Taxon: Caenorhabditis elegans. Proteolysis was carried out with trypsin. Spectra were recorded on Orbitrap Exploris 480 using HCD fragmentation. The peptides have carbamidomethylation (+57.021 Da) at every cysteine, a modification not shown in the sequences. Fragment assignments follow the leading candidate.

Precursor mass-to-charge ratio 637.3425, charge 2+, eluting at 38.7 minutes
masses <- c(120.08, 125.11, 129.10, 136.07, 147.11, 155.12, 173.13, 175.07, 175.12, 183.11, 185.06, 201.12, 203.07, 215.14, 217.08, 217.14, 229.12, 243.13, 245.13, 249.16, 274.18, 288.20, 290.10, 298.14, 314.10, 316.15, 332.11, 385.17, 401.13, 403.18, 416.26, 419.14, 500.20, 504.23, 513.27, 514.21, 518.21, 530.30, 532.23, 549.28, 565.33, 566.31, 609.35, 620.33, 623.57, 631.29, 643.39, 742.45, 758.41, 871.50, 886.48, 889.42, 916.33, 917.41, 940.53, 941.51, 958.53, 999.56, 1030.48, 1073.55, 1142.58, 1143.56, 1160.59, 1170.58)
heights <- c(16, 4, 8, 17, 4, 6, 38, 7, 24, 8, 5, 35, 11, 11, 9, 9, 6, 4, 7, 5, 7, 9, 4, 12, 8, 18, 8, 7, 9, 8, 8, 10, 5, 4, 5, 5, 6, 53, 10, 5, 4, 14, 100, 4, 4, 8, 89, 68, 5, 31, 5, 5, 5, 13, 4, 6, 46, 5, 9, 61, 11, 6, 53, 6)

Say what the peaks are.
175.12 (y1+), 288.20 (y2+), 416.26 (y3+), 530.30 (y4+), 643.39 (y5+), 742.45 (y6+), 871.50 (y7+), 958.53 (y8+), 1073.55 (y9+), 1160.59 (y10+), 201.12 (b2+), 316.15 (b3+), 403.18 (b4+), 532.23 (b5+), 631.29 (b6+), 513.27 (y4-NH3+), 1142.58 (y10-H2O+), 1143.56 (y10-NH3+), 183.11 (b2-H2O+), 298.14 (b3-H2O+), 385.17 (b4-H2O+), 514.21 (b5-H2O+), 173.13 (a2+), 504.23 (a5+), 175.07 (int(SD-CO)), 185.06 (int(SD-H2O)), 203.07 (int(SD)), 217.08 (int(SE)), 229.12 (int(EV)), 290.10 (int(SDS)), 314.10 (int(DSE-H2O)), 332.11 (int(DSE)), 419.14 (int(SDSE))

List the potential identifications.
* LSDSEVLNQLR [99%]

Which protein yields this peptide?
Serine/threonine-protein kinase max-2 (max-2, G5EGQ3), residues 354 to 364.